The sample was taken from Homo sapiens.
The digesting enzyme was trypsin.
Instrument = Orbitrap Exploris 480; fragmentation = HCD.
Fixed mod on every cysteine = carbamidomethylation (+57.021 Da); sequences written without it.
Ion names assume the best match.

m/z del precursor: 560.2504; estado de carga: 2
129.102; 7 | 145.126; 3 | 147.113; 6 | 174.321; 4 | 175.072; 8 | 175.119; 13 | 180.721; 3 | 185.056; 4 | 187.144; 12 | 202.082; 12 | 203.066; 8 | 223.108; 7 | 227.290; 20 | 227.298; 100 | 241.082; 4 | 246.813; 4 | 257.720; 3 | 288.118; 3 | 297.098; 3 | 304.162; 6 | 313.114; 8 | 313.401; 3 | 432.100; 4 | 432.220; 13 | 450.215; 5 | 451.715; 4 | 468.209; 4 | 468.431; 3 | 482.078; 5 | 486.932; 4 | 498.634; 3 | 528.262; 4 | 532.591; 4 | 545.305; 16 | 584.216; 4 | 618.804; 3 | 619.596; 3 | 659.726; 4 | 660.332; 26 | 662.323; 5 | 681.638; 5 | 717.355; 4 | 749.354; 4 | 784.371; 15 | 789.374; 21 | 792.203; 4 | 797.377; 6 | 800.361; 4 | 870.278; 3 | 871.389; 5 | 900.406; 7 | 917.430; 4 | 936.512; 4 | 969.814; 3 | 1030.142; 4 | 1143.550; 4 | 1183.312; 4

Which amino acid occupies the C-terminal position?
Arginine, i.e. R.

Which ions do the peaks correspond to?
y1 at 175.119 | y2 at 304.162 | y3 at 432.220 | y4 at 545.305 | y5 at 660.332 | y6 at 789.374 | y7 at 917.430 | b2 at 203.066 | y7-17 at 900.406 | y7-18(2+) at 450.215 | b2-18 at 185.056 | b3-18 at 313.114 | a2 at 175.072

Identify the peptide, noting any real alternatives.
#1 DSQEDLQER [99%]

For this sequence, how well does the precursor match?
Theoretical m/z 560.2493; mass error +2.0 ppm.

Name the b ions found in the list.
b2.